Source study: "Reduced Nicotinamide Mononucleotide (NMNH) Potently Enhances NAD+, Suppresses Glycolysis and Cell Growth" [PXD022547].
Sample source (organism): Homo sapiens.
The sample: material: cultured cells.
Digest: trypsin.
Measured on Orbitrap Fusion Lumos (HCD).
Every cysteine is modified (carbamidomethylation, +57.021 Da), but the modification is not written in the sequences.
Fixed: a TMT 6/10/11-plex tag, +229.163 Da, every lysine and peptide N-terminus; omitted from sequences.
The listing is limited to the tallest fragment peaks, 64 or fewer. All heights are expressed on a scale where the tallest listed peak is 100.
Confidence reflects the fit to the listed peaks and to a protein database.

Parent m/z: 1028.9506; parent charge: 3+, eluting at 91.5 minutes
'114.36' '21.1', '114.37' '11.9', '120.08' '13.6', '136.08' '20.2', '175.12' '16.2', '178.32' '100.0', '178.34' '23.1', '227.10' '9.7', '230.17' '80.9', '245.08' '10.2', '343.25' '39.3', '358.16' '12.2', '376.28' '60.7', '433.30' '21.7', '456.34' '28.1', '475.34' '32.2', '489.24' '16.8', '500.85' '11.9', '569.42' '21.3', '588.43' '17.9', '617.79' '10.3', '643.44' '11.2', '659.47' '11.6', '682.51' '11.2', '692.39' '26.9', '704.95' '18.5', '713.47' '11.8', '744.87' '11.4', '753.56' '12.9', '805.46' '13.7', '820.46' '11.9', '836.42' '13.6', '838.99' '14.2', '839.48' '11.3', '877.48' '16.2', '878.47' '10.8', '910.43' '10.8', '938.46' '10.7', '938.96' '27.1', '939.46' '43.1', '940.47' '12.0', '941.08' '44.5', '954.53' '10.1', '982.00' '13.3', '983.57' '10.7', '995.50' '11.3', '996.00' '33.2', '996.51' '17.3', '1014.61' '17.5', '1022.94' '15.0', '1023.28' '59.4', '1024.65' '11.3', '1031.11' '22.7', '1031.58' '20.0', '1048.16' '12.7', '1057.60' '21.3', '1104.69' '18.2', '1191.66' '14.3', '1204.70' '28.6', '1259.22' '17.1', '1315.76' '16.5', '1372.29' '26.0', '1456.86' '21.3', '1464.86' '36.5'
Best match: LLLLAGVDRLDKDLTIGQMQGK (confidence 99%)
Formula: C129[13C]12H245N32[15N]3O38S
Calculated mass: 3083.8349 Da
Precursor error: -1.6 ppm
Matched intensity: 42%
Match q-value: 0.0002
Protein: Protein phosphatase methylesterase 1 (PPME1, Q9Y570)
Species: Homo sapiens
Order not fixed by the main ion series: G6-D8, R9-D11, K12-D13, L14-T15, M19-Q20
Ion assignments: cleaved tag (230.17), b1 (343.25), y1 (376.28), y2 (433.30), b2 (456.34), b3 (569.42), b4 (682.51), y4 (692.39), b11^2 (704.95), b5 (753.56), y5 (820.46), y11^2 (838.99), y19^3 (839.48), y6 (877.48), b13^2 (941.08), prec-18^3 (1022.94), prec-17^3 (1023.28), b8 (1024.65), y14^2 (1031.11), b15^2 (1048.16), b16^2 (1104.69), y9 (1204.70)